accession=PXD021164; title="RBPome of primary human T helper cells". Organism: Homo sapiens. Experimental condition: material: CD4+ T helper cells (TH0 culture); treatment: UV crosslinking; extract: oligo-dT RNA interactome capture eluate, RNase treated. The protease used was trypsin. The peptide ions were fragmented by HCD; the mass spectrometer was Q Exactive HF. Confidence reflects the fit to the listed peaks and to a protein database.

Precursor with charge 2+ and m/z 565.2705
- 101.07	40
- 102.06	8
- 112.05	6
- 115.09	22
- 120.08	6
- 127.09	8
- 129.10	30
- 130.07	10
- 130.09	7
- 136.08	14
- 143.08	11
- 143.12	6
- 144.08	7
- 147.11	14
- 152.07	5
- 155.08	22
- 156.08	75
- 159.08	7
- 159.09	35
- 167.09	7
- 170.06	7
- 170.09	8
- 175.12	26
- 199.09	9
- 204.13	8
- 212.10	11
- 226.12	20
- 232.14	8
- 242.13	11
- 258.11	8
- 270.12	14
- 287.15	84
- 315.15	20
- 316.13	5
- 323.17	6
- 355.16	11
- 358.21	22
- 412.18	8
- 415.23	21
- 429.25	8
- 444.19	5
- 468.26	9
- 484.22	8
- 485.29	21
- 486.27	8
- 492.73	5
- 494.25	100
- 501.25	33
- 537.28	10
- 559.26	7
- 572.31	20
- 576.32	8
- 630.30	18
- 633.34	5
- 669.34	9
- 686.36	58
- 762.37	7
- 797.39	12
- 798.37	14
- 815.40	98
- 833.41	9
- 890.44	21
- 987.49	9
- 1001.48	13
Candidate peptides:
1. (cam)-AWENSPNVR, probability 0.80
Precursor neutral mass: 1128.526 Da
Assigned peaks: {"y1+": 175.12, "y4+": 485.29, "y5+": 572.31, "y6+": 686.36, "y7+": 815.40, "y8+": 1001.48, "y8++": 501.25, "b2+": 315.15, "b3+": 444.19, "y4-NH3+": 468.26, "y6-NH3+": 669.34, "y7-H2O+": 797.39, "y7-NH3+": 798.37, "y8-NH3++": 492.73, "a1+": 101.07, "a2+": 287.15, "internal PN": 212.10, "internal WE": 316.13, "E immonium": 102.06, "W immonium": 159.09}